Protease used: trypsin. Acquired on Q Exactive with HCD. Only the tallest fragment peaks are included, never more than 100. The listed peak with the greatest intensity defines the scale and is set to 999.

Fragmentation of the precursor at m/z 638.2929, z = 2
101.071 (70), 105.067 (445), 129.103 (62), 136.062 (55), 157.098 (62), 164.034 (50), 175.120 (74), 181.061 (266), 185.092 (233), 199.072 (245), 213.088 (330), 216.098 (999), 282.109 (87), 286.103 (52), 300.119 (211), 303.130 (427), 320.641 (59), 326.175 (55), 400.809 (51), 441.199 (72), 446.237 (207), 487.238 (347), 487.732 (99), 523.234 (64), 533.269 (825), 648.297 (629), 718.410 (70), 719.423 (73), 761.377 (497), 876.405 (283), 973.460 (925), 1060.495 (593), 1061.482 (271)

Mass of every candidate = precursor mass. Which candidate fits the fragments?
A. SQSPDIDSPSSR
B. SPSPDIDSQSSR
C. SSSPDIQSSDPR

Candidate A.

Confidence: secure, 99%
Explained peaks: {"b2": 216.098, "y9": 973.460, "y5": 533.269, "y6": 648.297, "y10": 1060.495, "y7": 761.377, "b3": 303.130, "y9++": 487.238, "PD internal": 213.088, "y8": 876.405, "b2-NH3": 199.072, "SP internal": 185.092, "SPD internal": 300.119, "y4": 446.237, "SPD-H2O internal": 282.109, "y1": 175.120, "PDID internal": 441.199, "immonium Q": 101.071, "SP-CO internal": 157.098, "b3-NH3": 286.103}